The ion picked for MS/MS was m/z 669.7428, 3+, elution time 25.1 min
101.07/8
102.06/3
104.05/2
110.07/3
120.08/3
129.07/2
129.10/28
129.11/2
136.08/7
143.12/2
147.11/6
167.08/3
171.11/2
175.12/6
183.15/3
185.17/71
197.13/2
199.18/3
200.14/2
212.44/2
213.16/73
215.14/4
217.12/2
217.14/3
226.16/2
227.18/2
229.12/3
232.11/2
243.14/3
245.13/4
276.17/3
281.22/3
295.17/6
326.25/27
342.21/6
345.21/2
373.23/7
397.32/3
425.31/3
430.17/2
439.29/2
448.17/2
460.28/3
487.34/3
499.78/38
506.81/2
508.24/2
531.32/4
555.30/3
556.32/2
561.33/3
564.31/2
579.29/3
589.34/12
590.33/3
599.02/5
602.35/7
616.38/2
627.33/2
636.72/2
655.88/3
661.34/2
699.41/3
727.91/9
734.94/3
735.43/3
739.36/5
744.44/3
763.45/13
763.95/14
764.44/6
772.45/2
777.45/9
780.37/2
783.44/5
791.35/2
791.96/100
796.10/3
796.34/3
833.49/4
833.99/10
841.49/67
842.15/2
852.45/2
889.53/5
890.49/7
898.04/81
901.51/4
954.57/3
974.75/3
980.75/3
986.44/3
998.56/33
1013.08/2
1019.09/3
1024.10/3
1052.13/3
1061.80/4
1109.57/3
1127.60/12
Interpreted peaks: y(1) +K (147.11) | y(4) +AIR (487.34) | y(5) +E (616.38) | y(6) +Q (744.44) | y(13)(2+) (734.94) | y(14)(2+) +G (763.45) | y(15)(2+) +G (791.96) | y(16)(2+) +V (841.49) | y(16)(3+) (561.33) | y(17)(2+) +L (898.04) | y(17)(3+) (599.02) | y(18)(2+) +I (954.57) | y(18)(3+) (636.72) | b(2) +VI (213.16) | b(3) +L (326.25) | b(4) +V (425.31) | y(1)-H2O (129.10) | y(3)-NH3(2+) (200.14) | y(15)-NH3(2+) (783.44) | y(17)-NH3(2+) (889.53) | a(2) (185.17) | a(4) (397.32) | int AV-CO (143.12) | int AV (171.11) | int IL-CO (199.18) | int IL (227.18) | imm. Q (101.07) | imm. E (102.06) | imm. R (129.11) | y(14)(2+) 13C (763.95)
First choice: VILVGGSTRIPAVQEAIRK
Reliability: tentative, 50%
Competing matches: VLLVGGSTRIPAVQEAIRK [tentative, 50%]
Measured neutral mass: 2006.207 Da

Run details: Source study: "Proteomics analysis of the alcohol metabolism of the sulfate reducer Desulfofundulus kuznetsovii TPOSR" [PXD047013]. The sample under study is from Desulfofundulus sp. TPOSR. Recorded for this sample: strain: TPOSR (DSM 110707); genome: GCF_011393055.1; material: cells; treatment: lactate (20 mM) as electron donor; time: mid-exponential phase. The enzyme used for digestion was trypsin. Measured on Orbitrap Exploris 480 (HCD).